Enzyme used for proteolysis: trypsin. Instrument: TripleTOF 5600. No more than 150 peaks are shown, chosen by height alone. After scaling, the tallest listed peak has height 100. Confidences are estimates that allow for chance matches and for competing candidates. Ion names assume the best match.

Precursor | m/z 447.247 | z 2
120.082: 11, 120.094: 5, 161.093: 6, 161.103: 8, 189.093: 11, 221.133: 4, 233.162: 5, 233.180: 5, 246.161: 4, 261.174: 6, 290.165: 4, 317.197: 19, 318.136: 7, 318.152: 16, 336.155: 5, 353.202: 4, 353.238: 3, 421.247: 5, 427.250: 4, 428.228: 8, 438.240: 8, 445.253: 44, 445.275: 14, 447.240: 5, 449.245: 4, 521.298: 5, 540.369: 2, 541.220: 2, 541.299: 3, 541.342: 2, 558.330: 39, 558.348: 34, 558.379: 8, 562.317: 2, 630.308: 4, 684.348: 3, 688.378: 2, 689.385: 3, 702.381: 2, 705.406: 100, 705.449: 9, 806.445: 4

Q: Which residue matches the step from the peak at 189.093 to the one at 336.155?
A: That is a gap of 147.062, so it matches phenylalanine (F) (residue mass 147.068).

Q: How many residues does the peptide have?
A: Its length is 8 residues.

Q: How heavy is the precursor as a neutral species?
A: 892.479 Da, the result of (m/z minus 1.00728) times 2.

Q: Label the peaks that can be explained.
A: [(246.16, "y2"), (317.20, "y3"), (445.25, "y4"), (558.33, "y5"), (705.41, "y6"), (353.20, "y6(2+)"), (806.45, "y7"), (189.09, "b2"), (336.16, "b3"), (449.25, "b4"), (428.23, "y4-NH3"), (541.30, "y5-NH3"), (688.38, "y6-NH3"), (318.15, "b3-H2O"), (630.31, "b6-H2O"), (161.09, "a2"), (421.25, "a4"), (438.24, "parent-H2O(2+)"), (447.24, "parent(2+)"), (120.08, "immonium F")]

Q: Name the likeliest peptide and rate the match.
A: STFIQAAR (prob. 99%)

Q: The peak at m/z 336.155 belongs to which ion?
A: m/z 336.155 corresponds to b3, i.e. the first 3 residues (STF), charge 1+.

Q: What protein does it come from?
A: CMP-sialic acid transporter 3 (ZEAMMB73_Zm00001d051014, A0A1D6Q4F6, Zea mays), residues 120 to 127; the same sequence is also encoded elsewhere (other genes: 7).

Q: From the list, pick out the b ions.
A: b2, b3 and b4.

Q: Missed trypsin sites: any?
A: No missed cleavages.